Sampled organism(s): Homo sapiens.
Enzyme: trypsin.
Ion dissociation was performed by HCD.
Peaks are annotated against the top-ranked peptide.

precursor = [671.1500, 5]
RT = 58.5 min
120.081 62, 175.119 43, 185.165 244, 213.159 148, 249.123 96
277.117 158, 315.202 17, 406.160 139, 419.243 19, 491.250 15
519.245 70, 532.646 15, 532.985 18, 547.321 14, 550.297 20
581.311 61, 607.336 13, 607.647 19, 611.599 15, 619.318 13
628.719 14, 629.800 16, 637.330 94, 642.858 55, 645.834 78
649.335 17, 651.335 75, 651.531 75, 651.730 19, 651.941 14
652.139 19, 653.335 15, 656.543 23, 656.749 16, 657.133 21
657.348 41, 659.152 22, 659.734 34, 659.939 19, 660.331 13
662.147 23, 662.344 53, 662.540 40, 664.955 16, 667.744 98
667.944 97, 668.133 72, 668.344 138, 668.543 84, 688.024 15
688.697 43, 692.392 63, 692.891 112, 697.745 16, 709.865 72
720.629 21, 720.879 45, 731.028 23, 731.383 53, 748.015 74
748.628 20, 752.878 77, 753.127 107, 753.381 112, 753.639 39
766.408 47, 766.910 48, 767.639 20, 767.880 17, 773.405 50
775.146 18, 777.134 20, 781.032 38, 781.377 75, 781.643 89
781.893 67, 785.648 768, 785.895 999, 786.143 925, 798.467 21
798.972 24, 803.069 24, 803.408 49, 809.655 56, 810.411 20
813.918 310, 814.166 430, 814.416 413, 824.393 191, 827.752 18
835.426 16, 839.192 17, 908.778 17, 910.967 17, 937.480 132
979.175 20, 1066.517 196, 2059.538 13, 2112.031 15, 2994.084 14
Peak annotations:
175.119 y1
419.243 y3
649.335 y5
835.426 y6
581.311 y9++
645.834 y10++
709.865 y11++
766.408 y12++
773.405 y18+++
827.752 y19+++
628.719 y24^5
651.335 y25^5
213.159 b2
910.967 b14++
607.647 b14+++
688.024 b16+++
731.028 b17+++
637.330 b10-H2O++
185.165 a2
667.744 p-NH3^5
651.531 y25^5 M+1
651.730 y25^5 M+2
667.944 p-NH3^5 M+1
766.910 y12++ M+1
Candidates:
  VLMERNQYKERLMELQEAVRWTEMIR, 90%
Modified residues: none; Calculated monoisotopic mass: 3350.7050 Da; Matched intensity: 16%; Bond coverage: 12 of 25; Observed mass: 3350.714 Da